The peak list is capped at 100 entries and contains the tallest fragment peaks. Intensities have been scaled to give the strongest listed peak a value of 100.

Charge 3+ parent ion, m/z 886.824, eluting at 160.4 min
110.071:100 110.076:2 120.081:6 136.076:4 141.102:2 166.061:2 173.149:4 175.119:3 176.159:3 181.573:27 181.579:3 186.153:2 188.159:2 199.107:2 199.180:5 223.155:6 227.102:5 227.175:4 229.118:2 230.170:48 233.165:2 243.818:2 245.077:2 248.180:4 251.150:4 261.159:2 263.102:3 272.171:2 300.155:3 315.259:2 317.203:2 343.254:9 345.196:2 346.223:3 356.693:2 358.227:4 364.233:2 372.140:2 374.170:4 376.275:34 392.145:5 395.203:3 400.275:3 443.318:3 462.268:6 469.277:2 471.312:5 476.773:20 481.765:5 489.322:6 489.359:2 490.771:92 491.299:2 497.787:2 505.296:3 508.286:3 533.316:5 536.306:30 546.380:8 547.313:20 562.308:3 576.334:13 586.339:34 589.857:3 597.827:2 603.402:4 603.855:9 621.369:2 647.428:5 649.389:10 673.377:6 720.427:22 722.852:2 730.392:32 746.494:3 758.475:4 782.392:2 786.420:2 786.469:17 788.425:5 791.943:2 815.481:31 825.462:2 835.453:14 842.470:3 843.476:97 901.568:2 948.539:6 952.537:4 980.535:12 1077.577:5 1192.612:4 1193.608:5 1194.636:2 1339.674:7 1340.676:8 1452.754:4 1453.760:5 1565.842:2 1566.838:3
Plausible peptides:
1. (tmt)-LGAN(deam)SGLHIIIFDEIDAIC(cam)K(tmt) [very high]
Modified residues: a TMT 6/10/11-plex tag on the N-terminus, deamidation on N4, carbamidomethylation on C19 and a TMT 6/10/11-plex tag on K20
Chemical formula: C114[13C]8H198N26[15N]2O35S
Calculated monoisotopic mass: 2657.4504 Da
Cleavages seen: 19 of 19
Source protein: Vesicle-fusing ATPase (Nsf, P46460)
Residues: 316-335
Taxon: Mus musculus
Explained peaks: 376.275: y1, 536.306: y2, 649.389: y3, 720.427: y4, 835.453: y5, 948.539: y6, 1077.577: y7, 1192.612: y8, 1339.674: y9, 1452.754: y10, 1565.842: y11, 343.254: b1, 400.275: b2, 471.312: b3, 586.339: b4, 673.377: b5, 730.392: b6, 843.476: b7, 980.535: b8, 490.771: b8^2, 547.313: b9^2, 603.855: b10^2, 825.462: b7-H2O, 481.765: b8-H2O^2, 315.259: a1, 443.318: a3, 815.481: a7, 952.537: a8, 199.180: internal II-CO, 223.155: internal LH-CO, 227.175: internal II, 229.118: internal ID, 233.165: internal IF-CO, 245.077: internal DE, 251.150: internal LH, 261.159: internal IF, 263.102: internal FD, 300.155: internal IDA, 364.233: internal LHI, 392.145: internal FDE, 395.203: internal SGLH, 110.071: imm H, 120.081: imm F, 230.170: tag ion, 1193.608: y8 13C, 1340.676: y9 13C, 1453.760: y10 13C, 1566.838: y11 13C

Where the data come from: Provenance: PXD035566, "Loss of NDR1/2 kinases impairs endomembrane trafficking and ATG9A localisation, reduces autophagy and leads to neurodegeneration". The sample was prepared from Mus musculus. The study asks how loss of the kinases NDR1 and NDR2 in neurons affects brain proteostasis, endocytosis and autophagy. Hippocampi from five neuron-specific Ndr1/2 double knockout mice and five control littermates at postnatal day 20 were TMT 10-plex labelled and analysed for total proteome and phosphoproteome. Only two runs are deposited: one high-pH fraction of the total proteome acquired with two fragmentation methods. Recorded for this sample: strain: C57BL/6J background; material: hippocampus; time: postnatal day 20; extract: total proteome (phospho-enrichment flow-through), high-pH reversed-phase fraction; tmt mix: 5 control and 5 Ndr1/2 double knockout hippocampi; fraction: high-pH fraction 4. The proteins underwent trypsin digestion. The instrument was Orbitrap Eclipse, and the fragmentation method was HCD.